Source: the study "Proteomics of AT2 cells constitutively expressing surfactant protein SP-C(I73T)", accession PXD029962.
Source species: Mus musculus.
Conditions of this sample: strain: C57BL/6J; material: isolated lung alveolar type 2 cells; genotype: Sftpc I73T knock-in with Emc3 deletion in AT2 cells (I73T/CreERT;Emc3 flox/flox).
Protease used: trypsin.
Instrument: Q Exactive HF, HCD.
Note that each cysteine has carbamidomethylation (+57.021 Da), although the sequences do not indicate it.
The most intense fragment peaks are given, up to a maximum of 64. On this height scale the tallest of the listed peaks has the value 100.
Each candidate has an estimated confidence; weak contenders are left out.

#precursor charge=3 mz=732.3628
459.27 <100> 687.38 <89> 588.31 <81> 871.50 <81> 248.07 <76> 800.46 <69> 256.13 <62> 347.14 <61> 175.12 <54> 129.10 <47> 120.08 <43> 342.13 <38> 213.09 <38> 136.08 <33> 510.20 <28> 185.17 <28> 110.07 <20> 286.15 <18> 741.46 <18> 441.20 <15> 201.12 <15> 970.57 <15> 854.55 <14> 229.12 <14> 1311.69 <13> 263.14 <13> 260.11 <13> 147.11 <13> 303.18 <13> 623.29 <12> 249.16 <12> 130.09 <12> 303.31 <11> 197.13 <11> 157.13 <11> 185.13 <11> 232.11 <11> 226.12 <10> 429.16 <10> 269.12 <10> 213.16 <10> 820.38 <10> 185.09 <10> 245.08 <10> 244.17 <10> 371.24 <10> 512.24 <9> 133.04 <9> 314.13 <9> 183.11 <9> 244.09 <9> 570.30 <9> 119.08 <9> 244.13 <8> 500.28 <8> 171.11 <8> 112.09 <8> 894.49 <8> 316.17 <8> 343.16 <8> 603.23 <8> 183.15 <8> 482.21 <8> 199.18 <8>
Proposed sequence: SCVYISSSPDEVALVEGVQR
Estimated probability: 99%
Mods: only the fixed ones
Calculated mass: 2194.0576 Da
Mass error: +4.1 ppm
Explained intensity: 72%
Bond coverage: 13 of 19
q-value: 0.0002
Peak annotations:
- 112.09: Imm-R-NH3
- 133.04: Imm-C(cam)
- 136.08: Imm-Y
- 157.13: internal AL-CO
- 171.11: internal VA
- 175.12: y1
- 183.11: internal IS-H2O
- 185.09: internal SP
- 185.13: internal AL
- 185.17: internal LV-CO
- 201.12: internal IS
- 213.09: internal PD
- 213.16: internal LV
- 229.12: internal EV
- 232.11: internal CV-CO
- 245.08: internal DE
- 248.07: b2
- 260.11: internal CV
- 263.14: internal VY
- 286.15: y2-NH3
- 303.18: y2
- 342.13: internal PDE
- 347.14: b3
- 429.16: internal SPDE
- 441.20: internal PDEV
- 459.27: y4
- 482.21: a4
- 510.20: b4
- 512.24: internal PDEVA
- 570.30: y5-H2O
- 588.31: y5
- 623.29: b5
- 687.38: y6
- 800.46: y7
- 871.50: y8
- 970.57: y9
- 1311.69: y12